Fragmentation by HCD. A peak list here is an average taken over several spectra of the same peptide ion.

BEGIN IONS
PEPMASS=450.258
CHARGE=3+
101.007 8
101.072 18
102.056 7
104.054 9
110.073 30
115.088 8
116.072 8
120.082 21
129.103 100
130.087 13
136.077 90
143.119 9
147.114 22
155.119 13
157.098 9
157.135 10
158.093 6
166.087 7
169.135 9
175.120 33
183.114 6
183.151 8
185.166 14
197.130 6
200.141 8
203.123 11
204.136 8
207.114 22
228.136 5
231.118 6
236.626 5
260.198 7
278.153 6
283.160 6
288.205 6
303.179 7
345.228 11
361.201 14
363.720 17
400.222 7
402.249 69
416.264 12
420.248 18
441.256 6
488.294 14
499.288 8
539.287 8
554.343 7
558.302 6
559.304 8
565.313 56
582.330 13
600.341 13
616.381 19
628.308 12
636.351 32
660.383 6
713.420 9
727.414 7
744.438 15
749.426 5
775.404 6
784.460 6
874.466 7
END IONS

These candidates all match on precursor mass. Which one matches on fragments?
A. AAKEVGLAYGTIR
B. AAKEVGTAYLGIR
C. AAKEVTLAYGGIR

Candidate C, AAKEVTLAYGGIR. Counting the matched b and y ions gives 4 for A, 5 for B and 13 for C.

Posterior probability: 99%
Labelled peaks:
175.120,y1+
288.205,y2+
345.228,y3+
402.249,y4+
565.313,y5+
283.160,y5++
636.351,y6+
749.426,y7+
400.222,b4+
499.288,b5+
600.341,b6+
713.420,b7+
784.460,b8+
158.093,y1-NH3+
582.330,b6-H2O+
115.088,a2+
228.136,internal GGI
102.056,immonium E
136.077,immonium Y